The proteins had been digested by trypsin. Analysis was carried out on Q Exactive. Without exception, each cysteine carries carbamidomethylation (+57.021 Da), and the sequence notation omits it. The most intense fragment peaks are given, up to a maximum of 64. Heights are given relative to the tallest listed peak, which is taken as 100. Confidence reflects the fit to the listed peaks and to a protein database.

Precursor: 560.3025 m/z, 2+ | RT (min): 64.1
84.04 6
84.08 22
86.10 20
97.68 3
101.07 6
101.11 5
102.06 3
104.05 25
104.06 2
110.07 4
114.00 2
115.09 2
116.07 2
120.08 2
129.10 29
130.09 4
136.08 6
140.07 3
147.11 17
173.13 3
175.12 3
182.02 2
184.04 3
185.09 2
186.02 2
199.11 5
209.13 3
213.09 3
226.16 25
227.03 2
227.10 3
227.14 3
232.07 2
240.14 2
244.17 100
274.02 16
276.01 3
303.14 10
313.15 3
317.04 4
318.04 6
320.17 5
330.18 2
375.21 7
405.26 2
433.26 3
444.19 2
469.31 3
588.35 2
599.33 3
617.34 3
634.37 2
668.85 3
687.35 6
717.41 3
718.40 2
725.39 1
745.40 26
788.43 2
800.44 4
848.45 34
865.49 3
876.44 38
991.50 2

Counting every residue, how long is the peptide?
The peptide has 9 residues.

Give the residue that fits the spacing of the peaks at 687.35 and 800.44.
Gap of 113.09 observed, consistent with residue mass 113.08 for leucine or isoleucine (L/I).

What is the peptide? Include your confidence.
* YRIPSQMPK (confidence 0.99)

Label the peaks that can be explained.
  84.04 imm. Q-NH3
  84.08 imm. K-NH3
  86.10 imm. L/I
  101.07 imm. Q
  101.11 imm. K
  104.05 imm. M
  129.10 y1-H2O
  130.09 y1-NH3
  136.08 imm. Y
  147.11 y1
  185.09 int. PS
  226.16 y2-H2O
  227.14 y2-NH3
  244.17 y2
  303.14 b2-NH3
  313.15 int. PSQ
  320.17 b2
  375.21 y3
  405.26 a3
  433.26 b3
  444.19 int. PSQM
  599.33 b5-H2O
  617.34 b5
  687.35 y6
  717.41 a6
  745.40 b6
  800.44 y7
  848.45 a7
  876.44 b7

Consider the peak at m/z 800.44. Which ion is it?
The signal at m/z 800.44 is annotated y7: the last 7 residues (IPSQMPK), charge 1+.